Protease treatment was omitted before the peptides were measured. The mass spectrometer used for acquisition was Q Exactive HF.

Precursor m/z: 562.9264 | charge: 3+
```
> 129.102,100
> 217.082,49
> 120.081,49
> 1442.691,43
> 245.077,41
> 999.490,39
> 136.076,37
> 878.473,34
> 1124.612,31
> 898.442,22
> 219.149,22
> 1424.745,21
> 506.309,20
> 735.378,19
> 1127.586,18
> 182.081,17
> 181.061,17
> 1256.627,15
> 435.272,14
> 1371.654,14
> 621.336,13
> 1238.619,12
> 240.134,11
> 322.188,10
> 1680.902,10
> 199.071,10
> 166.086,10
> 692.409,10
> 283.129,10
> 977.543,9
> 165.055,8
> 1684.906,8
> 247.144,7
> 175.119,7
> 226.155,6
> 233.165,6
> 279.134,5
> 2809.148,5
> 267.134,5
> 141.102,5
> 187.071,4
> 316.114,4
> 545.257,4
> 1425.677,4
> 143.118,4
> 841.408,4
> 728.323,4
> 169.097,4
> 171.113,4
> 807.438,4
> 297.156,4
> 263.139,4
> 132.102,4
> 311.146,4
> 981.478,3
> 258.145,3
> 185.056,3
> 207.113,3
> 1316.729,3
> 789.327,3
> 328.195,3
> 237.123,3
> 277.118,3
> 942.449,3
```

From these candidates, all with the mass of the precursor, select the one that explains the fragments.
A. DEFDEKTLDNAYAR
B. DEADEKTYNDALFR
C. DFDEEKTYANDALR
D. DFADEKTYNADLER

Answer: B
Tally of matched b and y ions: 3 for A, 15 for B, 1 for C and 3 for D.

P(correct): 99%
Fragment assignments: 175.119 y1 | 322.188 y2 | 435.272 y3 | 506.309 y4 | 621.336 y5 | 735.378 y6 | 898.442 y7 | 999.490 y8 | 1127.586 y9 | 1256.627 y10 | 1371.654 y11 | 1442.691 y12 | 245.077 b2 | 316.114 b3 | 789.327 b7 | 981.478 y8-H2O | 1238.619 y10-H2O | 1425.677 y12-NH3 | 217.082 a2 | 187.071 AD internal | 240.134 EK-H2O internal | 258.145 EK internal | 120.081 imm(F) | 136.076 imm(Y)